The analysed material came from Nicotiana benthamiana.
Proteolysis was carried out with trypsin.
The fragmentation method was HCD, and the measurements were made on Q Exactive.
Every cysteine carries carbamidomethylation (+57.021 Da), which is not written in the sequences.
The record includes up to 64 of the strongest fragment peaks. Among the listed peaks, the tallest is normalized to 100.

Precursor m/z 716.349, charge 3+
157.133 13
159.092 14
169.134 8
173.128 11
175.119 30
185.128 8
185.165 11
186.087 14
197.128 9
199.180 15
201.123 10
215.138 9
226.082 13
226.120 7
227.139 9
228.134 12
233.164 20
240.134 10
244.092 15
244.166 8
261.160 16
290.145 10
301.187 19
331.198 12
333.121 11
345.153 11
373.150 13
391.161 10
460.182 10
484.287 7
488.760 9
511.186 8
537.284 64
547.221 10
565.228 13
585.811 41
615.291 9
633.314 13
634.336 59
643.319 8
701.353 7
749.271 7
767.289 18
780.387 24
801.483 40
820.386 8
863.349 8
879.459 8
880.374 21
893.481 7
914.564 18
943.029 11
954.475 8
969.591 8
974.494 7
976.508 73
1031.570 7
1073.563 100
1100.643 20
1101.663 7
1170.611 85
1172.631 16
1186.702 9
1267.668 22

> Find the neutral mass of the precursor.
2146.025 Da, found by subtracting 1.00728 from the m/z and multiplying the difference by 3.

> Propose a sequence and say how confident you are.
ENFSSSDLPPPPVFTLEDR
Confidence: very strong
Other contenders: none found

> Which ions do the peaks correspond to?
y1 +R (175.119) | y2 +D (290.145) | y5 +TLE (633.314) | y6 +F (780.387) | y7 +V (879.459) | y8 +P (976.508) | y8^2 (488.760) | y9 +P (1073.563) | y9^2 (537.284) | y10 +P (1170.611) | y10^2 (585.811) | y11 +P (1267.668) | y11^2 (634.336) | b2 +EN (244.092) | b3 +F (391.161) | b5 +SS (565.228) | b7 +SD (767.289) | b8 +L (880.374) | b2-H2O (226.082) | b3-H2O (373.150) | b4-H2O (460.182) | b5-H2O (547.221) | b7-H2O (749.271) | b8-NH3 (863.349) | internal PV-CO (169.134) | internal PV (197.128) | internal TL (215.138)

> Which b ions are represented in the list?
b2, b3, b5, b7 and b8.